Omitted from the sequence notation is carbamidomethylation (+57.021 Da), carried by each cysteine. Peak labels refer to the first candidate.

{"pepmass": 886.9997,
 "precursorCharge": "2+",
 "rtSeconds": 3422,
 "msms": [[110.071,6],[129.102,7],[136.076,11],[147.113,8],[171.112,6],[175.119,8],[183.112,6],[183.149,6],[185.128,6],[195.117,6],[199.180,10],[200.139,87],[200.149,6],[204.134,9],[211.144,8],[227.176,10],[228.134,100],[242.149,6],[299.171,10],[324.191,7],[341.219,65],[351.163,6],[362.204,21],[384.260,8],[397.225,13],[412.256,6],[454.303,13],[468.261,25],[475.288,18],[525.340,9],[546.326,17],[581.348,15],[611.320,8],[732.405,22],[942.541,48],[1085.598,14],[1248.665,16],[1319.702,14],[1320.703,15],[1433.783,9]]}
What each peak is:
m/z 147.113: y1 +K
m/z 204.134: y2 +G
m/z 362.204: y4 +GT
m/z 475.288: y5 +I
m/z 546.326: y6 +A
m/z 732.405: y7 +W
m/z 942.541: y9 +PI
m/z 1085.598: y10 +E(+14.02)
m/z 1248.665: y11 +Y
m/z 1319.702: y12 +A
m/z 228.134: b2 +NI
m/z 341.219: b3 +I
m/z 454.303: b4 +L
m/z 525.340: b5 +A
m/z 129.102: y1-H2O
m/z 324.191: b3-NH3
m/z 200.139: a2
m/z 171.112: int(IG)
m/z 183.149: int(PI-CO)
m/z 185.128: int(LA)
m/z 199.180: int(II-CO)
m/z 211.144: int(PI)
m/z 227.176: int(II)
m/z 242.149: int(AIG)
m/z 397.225: int(PIW)
m/z 468.261: int(PIWA)
m/z 581.348: int(PIWAI)
m/z 136.076: imm(Y)
m/z 1320.703: y12 isotope
ID: NIILAYE(+14.02)PIWAIGTGK
ID confidence: 90%
Precursor error: -1.4 ppm
Share of listed intensity explained: 88%
Backbone bonds with an ion: 12 of 15
Organism: Prevotella intermedia
Neutral mass: 1771.985 Da
Order taken from the database: N1-I2, P8-I9, G13-T14

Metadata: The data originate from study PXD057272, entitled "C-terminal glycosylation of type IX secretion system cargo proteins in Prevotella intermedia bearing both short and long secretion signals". Organism: Prevotella intermedia ATCC 25611 = DSM 20706. Cleavage enzyme: trypsin. Tandem mass spectra were obtained on Orbitrap Fusion Lumos.